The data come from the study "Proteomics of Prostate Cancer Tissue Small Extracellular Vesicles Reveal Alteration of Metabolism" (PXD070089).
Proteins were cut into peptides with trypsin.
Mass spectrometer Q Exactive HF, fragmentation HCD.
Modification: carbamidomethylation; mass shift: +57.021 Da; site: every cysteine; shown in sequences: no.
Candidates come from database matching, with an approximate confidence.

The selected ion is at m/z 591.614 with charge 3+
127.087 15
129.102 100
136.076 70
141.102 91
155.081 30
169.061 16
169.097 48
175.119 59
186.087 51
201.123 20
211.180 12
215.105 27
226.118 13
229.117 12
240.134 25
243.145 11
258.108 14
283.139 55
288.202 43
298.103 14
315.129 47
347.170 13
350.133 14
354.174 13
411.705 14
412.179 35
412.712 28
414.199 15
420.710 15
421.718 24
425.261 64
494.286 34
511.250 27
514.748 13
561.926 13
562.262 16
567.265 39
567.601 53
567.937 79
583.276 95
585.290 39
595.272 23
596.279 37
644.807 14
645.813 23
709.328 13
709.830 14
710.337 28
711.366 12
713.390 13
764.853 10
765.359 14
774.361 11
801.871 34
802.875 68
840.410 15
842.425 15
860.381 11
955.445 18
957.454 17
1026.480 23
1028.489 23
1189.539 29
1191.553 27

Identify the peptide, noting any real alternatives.
* APGQEVYADEKCHLR	good

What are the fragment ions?
175.119 y1
288.202 y2
425.261 y3
585.290 y4
713.390 y5
842.425 y6
421.718 y6++
957.454 y7
1028.489 y8
514.748 y8++
1191.553 y9
596.279 y9++
645.813 y10++
710.337 y11++
774.361 y12++
802.875 y13++
567.937 y14+++
169.097 b2
226.118 b3
354.174 b4
412.712 y6-H2O++
765.359 y12-H2O++
141.102 a2
127.087 internal-PG-CO
155.081 internal-PG
186.087 internal-GQ
201.123 internal-EV-CO
229.117 internal-EV
258.108 internal-QE
283.139 internal-PGQ
315.129 internal-GQE
350.133 internal-YAD
412.179 internal-PGQE
414.199 internal-GQEV
511.250 internal-PGQEV
136.076 imm. Y